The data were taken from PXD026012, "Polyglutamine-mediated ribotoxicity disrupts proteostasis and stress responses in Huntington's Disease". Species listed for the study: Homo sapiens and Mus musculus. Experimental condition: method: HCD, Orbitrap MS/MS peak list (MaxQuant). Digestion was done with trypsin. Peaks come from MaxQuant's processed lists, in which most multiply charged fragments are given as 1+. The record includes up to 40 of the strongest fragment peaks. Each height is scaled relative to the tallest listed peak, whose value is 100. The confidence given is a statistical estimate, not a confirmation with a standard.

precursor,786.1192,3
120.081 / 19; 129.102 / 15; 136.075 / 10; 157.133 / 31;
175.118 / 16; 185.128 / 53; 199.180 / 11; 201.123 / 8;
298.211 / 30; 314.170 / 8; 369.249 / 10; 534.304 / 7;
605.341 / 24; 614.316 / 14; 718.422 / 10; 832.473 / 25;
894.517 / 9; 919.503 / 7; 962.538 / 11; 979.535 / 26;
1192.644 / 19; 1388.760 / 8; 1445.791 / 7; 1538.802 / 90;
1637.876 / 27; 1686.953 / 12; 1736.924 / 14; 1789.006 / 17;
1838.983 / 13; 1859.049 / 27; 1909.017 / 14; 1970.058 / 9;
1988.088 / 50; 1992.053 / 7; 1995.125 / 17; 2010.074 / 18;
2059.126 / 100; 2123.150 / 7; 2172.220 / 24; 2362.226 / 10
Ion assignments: immonium F (120.081) | a2 (157.133) | y1 (175.118) | b2 (185.128) | b3 (298.211) | IAE internal (314.170) | b4 (369.249) | y4 (534.304) | y5 (605.341) | y6 (718.422) | y7 (832.473) | y17²⁺ (894.517) | y8 (979.535) | y11 (1192.644) | y13 (1388.760) | y14 (1445.791) | y16 (1686.953) | y18 (1859.049) | b20 (1970.058) | y19 (1988.088) | y20-CH4SO (1995.125) | y20 (2059.126) | y21 (2172.220)
Match: ALIAEATKLGPVGGVFNLAM[Oxidation]VLR
Est. probability: 99%
Runners-up: none in contention
Modified residues: oxidation on M20 | Elemental formula: C107H182N28O29S | Monoisotopic mass: 2355.3348 Da | Error: +0.4 ppm | Intensity explained: 65% | Bonds covered: 16 of 22 | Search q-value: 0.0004 | Source protein: Fatty acid synthase (Fasn, P19096) | Residues: 1947-1969 | Taxon: Mus musculus | Stretches of unproven order: A1-L2, K8-L9, P11-V12, G13-V15, V21-L22